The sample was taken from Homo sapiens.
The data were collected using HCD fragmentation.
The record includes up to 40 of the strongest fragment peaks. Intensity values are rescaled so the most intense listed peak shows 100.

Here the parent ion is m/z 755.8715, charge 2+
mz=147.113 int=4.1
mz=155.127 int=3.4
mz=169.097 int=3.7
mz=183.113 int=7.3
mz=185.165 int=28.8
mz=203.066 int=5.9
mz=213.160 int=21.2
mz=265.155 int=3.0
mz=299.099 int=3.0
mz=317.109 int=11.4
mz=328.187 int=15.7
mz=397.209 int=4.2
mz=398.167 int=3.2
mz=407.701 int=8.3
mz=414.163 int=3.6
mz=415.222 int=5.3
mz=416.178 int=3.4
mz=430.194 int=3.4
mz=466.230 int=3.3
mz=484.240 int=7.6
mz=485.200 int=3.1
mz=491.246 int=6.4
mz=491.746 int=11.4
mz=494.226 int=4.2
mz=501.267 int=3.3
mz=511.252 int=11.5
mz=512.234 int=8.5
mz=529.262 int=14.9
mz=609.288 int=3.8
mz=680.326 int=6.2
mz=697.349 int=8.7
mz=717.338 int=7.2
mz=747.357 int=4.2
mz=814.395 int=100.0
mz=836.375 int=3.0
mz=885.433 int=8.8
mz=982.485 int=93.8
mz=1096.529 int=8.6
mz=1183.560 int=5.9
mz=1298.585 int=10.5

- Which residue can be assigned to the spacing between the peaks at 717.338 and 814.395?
  Observed difference: 97.057. Matching residue: proline (P). Residue mass: 97.053.

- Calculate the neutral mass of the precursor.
  M = (m/z − 1.00728) × 2 = 1509.728 Da.

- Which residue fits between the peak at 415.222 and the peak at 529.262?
  The residue mass of asparagine (N) is 114.043, which matches the gap of 114.040.

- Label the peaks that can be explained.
  147.113: y1 +K; 491.246: y4 +SQE; 717.338: y6 +PE; 814.395: y7 +P; 407.701: y7^2+; 885.433: y8 +A; 982.485: y9 +P; 491.746: y9^2+; 1096.529: y10 +N; 1183.560: y11 +S; 1298.585: y12 +D; 213.160: b2 +LV; 328.187: b3 +D; 415.222: b4 +S; 529.262: b5 +N; 697.349: b7 +PA; 397.209: b4-18; 511.252: b5-18; 512.234: b5-17; 609.288: b6-17; 680.326: b7-17; 185.165: a2; 501.267: a5; 747.357: precursor-17^2+; 169.097: int. PA; 203.066: int. DS; 299.099: int. DSN-18; 317.109: int. DSN; 414.163: int. DSNP; 416.178: int. VDSN

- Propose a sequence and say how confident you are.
  LVDSNPAPPESQEK (99%)